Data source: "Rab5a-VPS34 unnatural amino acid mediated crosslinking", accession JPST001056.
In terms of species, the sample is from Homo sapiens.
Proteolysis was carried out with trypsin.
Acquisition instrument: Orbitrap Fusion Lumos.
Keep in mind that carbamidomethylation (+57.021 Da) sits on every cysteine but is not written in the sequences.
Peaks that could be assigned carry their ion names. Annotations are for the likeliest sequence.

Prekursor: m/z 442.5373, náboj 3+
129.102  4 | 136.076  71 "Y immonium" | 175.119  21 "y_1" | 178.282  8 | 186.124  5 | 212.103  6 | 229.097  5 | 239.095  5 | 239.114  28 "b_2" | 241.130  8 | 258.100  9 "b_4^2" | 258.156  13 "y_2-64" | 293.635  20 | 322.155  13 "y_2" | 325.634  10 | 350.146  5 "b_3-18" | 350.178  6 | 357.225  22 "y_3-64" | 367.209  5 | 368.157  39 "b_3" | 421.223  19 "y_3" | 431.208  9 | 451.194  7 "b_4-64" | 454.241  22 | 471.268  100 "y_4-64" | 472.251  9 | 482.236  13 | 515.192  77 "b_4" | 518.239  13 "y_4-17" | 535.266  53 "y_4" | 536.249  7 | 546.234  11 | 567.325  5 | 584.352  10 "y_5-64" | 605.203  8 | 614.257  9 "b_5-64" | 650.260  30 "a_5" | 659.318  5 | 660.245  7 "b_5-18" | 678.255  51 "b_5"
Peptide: THEM[+15.9949]YLNVM[+15.9949]R [99%]
Modifications: oxidation on M4 and oxidation on M9
Formula: C55H88N16O18S2
Calculated mass: 1324.5904 Da
Error: -0.2 ppm
Share of listed intensity explained: 78%
Bond coverage: 8 of 9
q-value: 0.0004
Protein: Phosphatidylinositol 3-kinase catalytic subunit type 3 (PIK3C3, Q8NEB9)
Neutral mass: 1324.590 Da